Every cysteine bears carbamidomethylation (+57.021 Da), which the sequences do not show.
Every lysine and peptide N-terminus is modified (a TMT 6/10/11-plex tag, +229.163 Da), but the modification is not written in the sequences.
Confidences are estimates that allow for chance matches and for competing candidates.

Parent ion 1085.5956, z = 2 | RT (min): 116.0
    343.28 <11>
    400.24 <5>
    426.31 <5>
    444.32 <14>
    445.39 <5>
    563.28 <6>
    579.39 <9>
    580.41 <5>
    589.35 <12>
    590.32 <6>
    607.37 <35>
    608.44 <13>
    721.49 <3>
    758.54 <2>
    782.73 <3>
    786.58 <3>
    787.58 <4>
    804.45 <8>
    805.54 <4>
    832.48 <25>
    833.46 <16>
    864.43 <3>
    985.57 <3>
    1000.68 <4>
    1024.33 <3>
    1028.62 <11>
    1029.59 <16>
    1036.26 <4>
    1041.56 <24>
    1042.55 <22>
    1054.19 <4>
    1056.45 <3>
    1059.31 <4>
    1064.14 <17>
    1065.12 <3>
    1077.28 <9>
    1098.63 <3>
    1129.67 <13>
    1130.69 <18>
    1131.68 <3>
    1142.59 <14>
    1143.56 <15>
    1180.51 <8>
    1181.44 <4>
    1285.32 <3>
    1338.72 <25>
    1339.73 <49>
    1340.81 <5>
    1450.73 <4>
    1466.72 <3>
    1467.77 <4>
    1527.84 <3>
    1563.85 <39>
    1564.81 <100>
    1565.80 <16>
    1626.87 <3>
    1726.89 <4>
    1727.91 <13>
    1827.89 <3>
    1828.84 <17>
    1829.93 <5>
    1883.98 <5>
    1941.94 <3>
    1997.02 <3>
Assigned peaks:
* 758.54 = y6
* 1041.56 = y8 +PW
* 1142.59 = y9 +T
* 1338.72 = y11 +PV
* 1466.72 = y12 +Q
* 1563.85 = y13 +P
* 1726.89 = y14 +Y
* 1827.89 = y15 +T
* 343.28 = b1 +L
* 444.32 = b2 +T
* 607.37 = b3 +Y
* 832.48 = b5 +PQ
* 1028.62 = b7 +PV
* 1129.67 = b8 +T
* 400.24 = y3-NH3
* 426.31 = b2-H2O
* 589.35 = b3-H2O
* 579.39 = a3
* 804.45 = a5
* 1000.68 = a7
* 445.39 = b2 13C
* 608.44 = b3 13C
* 833.46 = b5 13C
Likeliest peptide: LTYPQPVTPWNVQELR (near certain, 99%)
Modified residues: only the fixed ones | Elemental formula: C98[13C]4H157N24[15N]O27 | Theoretical neutral mass: 2169.1785 Da | Precursor mass error: -0.9 ppm | Explained intensity: 42% | Backbone bonds with an ion: 8 of 15 | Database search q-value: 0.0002 | From protein: DNA-directed RNA polymerase I subunit RPA1 (POLR1A, O95602) | Location: 466-481 | Species: Homo sapiens | Order taken from the database: P6-V7, P9-W10, N11-R16

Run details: Sample from Homo sapiens. Sample conditions: fraction: 17. Proteins were subjected to digestion with trypsin. Acquisition: CID on Orbitrap Fusion Lumos. The fragment scans are low resolution (about ±0.5 m/z).